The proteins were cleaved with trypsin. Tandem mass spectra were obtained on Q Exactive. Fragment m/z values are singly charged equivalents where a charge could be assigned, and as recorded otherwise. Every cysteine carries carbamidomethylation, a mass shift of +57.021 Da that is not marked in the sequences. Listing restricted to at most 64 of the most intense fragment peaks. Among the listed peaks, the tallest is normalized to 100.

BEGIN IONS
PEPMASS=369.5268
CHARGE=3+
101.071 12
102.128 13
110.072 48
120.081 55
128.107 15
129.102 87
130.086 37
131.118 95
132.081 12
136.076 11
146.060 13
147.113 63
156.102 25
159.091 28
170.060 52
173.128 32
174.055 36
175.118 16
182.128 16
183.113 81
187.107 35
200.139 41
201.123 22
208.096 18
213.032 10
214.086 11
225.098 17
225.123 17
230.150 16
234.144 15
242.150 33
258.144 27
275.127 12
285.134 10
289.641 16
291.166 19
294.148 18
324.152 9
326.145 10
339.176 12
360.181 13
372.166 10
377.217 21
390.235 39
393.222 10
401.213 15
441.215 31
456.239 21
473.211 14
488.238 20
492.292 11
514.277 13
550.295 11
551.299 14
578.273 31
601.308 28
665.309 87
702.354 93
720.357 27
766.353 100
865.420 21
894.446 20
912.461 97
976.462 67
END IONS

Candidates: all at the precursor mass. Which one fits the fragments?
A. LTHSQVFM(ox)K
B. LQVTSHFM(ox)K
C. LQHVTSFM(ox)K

Option B. Series b and y, matched ions: 3 for A, 9 for B and 5 for C.

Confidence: confident, 99%
Fragment assignments: {"101.071": "Imm-Q", "110.072": "Imm-H", "120.081": "Imm-F", "129.102": "y1-H2O", "130.086": "y1-NH3", "147.113": "y1", "225.123": "b2-NH3", "230.150": "y2-CH4SO", "242.150": "b2", "289.641": "y4++", "294.148": "y2", "324.152": "y5-H2O++", "326.145": "TSH internal", "372.166": "SHF internal", "377.217": "y3-CH4SO", "441.215": "y3", "473.211": "TSHF internal", "488.238": "y8-H2O++", "514.277": "y4-CH4SO", "578.273": "y4", "601.308": "y5-CH4SO", "665.309": "y5", "702.354": "y6-CH4SO", "766.353": "y6", "865.420": "y7", "976.462": "y8-NH3"}